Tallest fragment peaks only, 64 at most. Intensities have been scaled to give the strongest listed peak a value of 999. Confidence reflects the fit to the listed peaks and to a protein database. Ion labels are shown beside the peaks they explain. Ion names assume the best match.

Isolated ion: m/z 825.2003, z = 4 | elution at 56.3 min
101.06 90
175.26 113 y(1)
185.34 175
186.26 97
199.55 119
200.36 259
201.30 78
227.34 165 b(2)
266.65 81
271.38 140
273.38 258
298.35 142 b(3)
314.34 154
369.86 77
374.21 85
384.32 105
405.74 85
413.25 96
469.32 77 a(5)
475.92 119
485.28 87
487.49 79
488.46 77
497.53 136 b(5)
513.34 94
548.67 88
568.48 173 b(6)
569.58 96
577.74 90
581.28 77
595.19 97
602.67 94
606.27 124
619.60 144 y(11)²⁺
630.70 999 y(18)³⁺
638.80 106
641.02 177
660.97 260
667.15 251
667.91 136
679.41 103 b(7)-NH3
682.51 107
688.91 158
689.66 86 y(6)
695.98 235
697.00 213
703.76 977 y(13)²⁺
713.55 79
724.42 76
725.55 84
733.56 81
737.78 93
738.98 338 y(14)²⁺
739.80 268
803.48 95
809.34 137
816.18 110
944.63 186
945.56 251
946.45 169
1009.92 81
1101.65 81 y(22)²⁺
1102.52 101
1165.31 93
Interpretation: ILAAQAQLSAQGGAQPSVEAPAPPRPTATQLTR isolated at M+1
Conf.: 0.85
Elemental formula: C142H238N44O46; Matched intensity: 35%; Backbone bonds with an ion: 11 of 32; Protein match: Mitochondrial glutamate carrier 1 (Slc25a22, Q9D6M3); Precursor neutral mass: 3296.772 Da (M+1 peak); Residues the ladder does not order: A4-Q5, Q7-Q11, G12-Q15, P16-E19, P21-A22, P23-T27, A28-T32

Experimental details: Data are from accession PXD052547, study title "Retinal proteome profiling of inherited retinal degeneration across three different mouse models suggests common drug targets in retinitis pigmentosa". This one is from Mus musculus. Recorded for this sample: material: retina; genotype: RhoP23H/WT heterozygous; health: retinitis pigmentosa model (autosomal dominant). Digestion was done with trypsin. Acquisition: HCD on Orbitrap Fusion Lumos. Expect fragment mass errors of up to 0.5 m/z.